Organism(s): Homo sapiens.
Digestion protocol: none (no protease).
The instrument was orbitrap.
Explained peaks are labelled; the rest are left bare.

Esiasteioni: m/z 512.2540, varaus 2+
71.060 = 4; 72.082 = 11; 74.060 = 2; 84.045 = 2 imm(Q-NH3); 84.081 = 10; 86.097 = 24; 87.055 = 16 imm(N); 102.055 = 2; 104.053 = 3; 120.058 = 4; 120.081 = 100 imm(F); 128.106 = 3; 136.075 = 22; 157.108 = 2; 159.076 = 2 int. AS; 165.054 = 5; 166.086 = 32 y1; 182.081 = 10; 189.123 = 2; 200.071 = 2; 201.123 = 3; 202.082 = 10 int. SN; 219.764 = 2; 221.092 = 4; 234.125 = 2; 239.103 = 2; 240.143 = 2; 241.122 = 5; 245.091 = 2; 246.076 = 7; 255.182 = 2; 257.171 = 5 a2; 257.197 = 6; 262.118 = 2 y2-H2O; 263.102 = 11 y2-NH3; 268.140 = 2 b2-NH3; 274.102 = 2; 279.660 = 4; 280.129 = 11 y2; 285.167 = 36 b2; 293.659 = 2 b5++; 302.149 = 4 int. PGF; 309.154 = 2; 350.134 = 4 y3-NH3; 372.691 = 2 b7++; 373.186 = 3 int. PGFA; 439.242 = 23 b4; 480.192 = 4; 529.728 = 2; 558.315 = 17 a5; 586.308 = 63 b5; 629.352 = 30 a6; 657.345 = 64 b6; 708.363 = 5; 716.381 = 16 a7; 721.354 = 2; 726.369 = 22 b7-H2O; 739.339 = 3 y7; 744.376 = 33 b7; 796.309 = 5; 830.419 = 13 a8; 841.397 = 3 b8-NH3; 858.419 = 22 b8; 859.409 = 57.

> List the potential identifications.
RQPGFASNF (high, 99%)

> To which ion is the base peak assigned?
The signal at m/z 120.081 corresponds to imm(F), namely the immonium ion of phenylalanine.

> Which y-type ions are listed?
y1, y2 and y7.

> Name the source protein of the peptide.
Tudor domain-containing protein 7 (TDRD7, Q8NHU6), residues 124 to 132.

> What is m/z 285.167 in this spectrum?
m/z 285.167 is labelled b2, which refers to the first 2 residues (RQ), charge 1+.